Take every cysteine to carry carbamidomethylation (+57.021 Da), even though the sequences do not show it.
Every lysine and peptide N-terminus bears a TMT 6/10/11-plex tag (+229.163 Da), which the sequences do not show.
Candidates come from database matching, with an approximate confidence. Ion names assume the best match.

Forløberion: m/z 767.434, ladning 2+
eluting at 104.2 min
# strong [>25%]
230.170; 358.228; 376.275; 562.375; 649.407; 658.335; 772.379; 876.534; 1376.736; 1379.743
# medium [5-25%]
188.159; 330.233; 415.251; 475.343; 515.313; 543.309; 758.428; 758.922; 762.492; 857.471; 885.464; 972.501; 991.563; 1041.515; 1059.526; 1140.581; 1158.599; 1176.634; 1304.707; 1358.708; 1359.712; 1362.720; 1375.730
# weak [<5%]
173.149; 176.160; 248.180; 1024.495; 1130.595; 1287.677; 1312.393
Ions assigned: 376.275 y1 +K; 475.343 y2 +V; 562.375 y3 +S; 649.407 y4 +S; 762.492 y5 +L; 876.534 y6 +N; 991.563 y7 +D; 1176.634 y9 +GQ; 358.228 b1 +Q; 415.251 b2 +G; 543.309 b3 +Q; 658.335 b4 +D; 772.379 b5 +N; 885.464 b6 +L; 972.501 b7 +S; 1059.526 b8 +S; 1158.599 b9 +V; 1041.515 b8-H2O; 1140.581 b9-H2O; 330.233 a1; 515.313 a3; 857.471 a6; 1130.595 a9; 758.428 precursor-H2O++; 758.922 precursor-NH3++; 230.170 intact tag
Assignment: QGQDNLSSVK
Reliability: 0.99
PTMs: only the fixed ones; Molecular formula: C59[13C]8H114N16[15N]2O22; Theoretical neutral mass: 1532.8564 Da; Matched intensity: 78%; Protein's organism: Homo sapiens; Precursor neutral mass: 1532.853 Da; Order taken from the database: none

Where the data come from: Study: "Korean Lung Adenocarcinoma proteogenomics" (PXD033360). Source species: Homo sapiens. The sample: material: lung tissue; clinical group: never-smoker lung adenocarcinoma without EGFR or ALK alteration; extract: tryptic peptides, high-pH reversed-phase fraction, global proteome; fraction: 9. The proteins were cleaved with trypsin. Spectra were recorded on Q Exactive using HCD fragmentation.